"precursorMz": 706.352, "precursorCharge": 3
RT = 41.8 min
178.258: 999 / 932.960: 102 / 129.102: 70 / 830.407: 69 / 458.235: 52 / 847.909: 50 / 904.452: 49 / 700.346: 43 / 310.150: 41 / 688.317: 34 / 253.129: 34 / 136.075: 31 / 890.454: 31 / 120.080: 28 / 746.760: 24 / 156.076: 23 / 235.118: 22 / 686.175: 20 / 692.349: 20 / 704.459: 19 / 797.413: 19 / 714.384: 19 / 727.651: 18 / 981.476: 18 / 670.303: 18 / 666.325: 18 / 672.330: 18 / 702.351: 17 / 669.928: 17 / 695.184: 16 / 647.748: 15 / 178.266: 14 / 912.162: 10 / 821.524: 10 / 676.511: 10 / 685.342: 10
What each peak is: {"156.076": "y1", "253.129": "y2", "310.150": "y3", "830.407": "y16(2+)", "458.235": "b4", "702.351": "b13(2+)", "847.909": "b16(2+)", "904.452": "b17(2+)", "932.960": "b18(2+)", "981.476": "b19(2+)", "235.118": "y2-H2O", "120.080": "b2-NH3(2+)", "700.346": "precursor-H2O(3+)"}
Ranked matches:
  RVSDSRLEASSSQSFGLGPH - very likely, 90%
Modifications: none | Matched intensity: 27% | Protein's organism: Homo sapiens | Stretches of unproven order: R1-D4, S5-Q13, S14-G16

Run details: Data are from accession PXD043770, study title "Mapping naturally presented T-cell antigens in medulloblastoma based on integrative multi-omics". The material is from Homo sapiens. Immunopeptidomics atlas of medulloblastoma: HLA class I and class II peptides were immunoprecipitated from tumors of patients and sequenced by LC-MS/MS to find tumor-associated antigens, compared against a benign immunopeptidome database and integrated with transcriptomic and epigenetic data. Each tumor gives HLA class I and, for some, class II eluates, often with repeated injections. Conditions of this sample: material: brain tumor tissue; clinical group: medulloblastoma; extract: HLA class II immunoprecipitation (Tü39 and L243). A protease was not used on the sample before the peptides were measured. For these measurements the instrument was Orbitrap Fusion Lumos and fragmentation was done by HCD.